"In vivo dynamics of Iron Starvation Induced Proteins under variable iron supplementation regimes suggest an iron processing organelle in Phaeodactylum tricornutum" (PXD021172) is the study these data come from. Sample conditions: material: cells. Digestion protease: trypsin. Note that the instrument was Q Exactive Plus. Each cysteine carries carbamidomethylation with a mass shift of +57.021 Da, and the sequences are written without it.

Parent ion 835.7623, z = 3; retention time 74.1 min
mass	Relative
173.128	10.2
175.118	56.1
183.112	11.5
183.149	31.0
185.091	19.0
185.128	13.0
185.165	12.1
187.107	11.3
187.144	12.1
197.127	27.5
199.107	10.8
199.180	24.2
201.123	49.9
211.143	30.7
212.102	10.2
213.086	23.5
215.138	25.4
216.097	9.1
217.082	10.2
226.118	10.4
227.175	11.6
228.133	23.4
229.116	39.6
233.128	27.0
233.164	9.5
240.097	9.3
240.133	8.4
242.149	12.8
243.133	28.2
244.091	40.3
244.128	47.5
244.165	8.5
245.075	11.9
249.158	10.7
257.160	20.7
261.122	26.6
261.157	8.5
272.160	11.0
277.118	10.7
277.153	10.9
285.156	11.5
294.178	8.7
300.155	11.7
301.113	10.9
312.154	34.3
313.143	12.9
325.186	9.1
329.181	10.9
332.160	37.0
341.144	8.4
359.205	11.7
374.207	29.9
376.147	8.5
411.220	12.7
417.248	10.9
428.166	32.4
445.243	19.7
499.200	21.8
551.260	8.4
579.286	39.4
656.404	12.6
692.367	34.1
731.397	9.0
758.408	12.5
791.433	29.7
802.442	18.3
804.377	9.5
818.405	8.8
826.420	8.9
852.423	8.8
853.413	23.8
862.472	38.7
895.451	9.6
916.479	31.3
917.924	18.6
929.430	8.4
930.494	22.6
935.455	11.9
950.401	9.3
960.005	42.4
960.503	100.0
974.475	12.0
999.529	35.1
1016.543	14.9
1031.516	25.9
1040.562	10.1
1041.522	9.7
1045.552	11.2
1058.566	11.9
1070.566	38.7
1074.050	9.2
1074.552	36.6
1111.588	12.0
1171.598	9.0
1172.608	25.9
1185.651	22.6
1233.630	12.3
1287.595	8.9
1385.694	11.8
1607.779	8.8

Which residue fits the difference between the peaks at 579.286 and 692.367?
The gap is 113.081, which matches leucine or isoleucine (L/I), residue mass 113.084.

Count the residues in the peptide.
Length: 22 residues.

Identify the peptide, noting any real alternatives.
APYLILEVDEEYAHAVIGYPSR (99%)

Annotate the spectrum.
175.118 (y1); 332.160 (b3); 359.205 (y3); 374.207 (int(PYL)); 417.248 (a4); 445.243 (b4); 579.286 (y5); 692.367 (y6); 791.433 (y7); 853.413 (y15 2+); 862.472 (y8); 917.924 (y16 2+); 974.475 (y17 2+); 999.529 (y9); 1070.566 (y10); 1074.050 (b19 2+); 1233.630 (y11)

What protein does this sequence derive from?
Lipocalin/cytosolic fatty-acid binding domain-containing protein (PTTT1_LOCUS6390, A0A8J9WZG1), residues 104 to 125.

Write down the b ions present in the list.
b3, b4 and b19.

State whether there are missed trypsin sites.
It has none.

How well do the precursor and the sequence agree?
Compared with the calculated m/z (835.7602), the error amounts to +2.5 ppm.